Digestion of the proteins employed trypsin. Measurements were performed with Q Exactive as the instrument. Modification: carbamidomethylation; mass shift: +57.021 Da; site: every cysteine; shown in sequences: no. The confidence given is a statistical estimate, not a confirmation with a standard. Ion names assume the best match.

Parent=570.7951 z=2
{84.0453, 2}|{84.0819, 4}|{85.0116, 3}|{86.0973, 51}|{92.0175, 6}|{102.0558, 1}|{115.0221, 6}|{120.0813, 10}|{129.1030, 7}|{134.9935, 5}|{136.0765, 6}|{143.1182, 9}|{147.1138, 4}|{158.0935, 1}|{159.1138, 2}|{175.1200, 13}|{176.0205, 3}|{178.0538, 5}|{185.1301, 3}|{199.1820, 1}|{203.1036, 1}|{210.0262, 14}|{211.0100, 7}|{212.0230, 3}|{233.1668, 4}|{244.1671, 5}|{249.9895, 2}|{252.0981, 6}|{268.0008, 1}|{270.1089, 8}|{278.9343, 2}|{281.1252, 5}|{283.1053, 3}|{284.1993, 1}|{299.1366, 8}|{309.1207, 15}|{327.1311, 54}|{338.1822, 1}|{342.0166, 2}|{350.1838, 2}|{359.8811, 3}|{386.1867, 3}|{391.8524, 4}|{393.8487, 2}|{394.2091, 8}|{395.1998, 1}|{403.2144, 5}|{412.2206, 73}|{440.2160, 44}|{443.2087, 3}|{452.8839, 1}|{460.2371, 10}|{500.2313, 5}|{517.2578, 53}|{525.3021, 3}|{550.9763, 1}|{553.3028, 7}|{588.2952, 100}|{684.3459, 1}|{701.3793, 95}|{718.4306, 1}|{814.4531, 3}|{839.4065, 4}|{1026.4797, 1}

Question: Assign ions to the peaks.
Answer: 175.12 is y1 +R | 403.21 is y3 +PM | 460.24 is y4 +G | 517.26 is y5 +G | 588.30 is y6 +A | 701.38 is y7 +I | 270.11 is b3 +[Gln->pyro-Glu]-QGT | 327.13 is b4 +G | 440.22 is b5 +I | 553.30 is b6 +I | 158.09 is y1-NH3 | 386.19 is y3-NH3 | 443.21 is y4-NH3 | 500.23 is y5-NH3 | 252.10 is b3-H2O | 309.12 is b4-H2O | 84.05 is a1 | 299.14 is a4 | 412.22 is a5 | 525.30 is a6 | 185.13 is internal IA | 284.20 is internal GII | 86.10 is Imm-L/I

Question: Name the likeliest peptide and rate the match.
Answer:
#1 [Gln->pyro-Glu]-QGTGIIAGGPMR: high

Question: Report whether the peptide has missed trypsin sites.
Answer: None.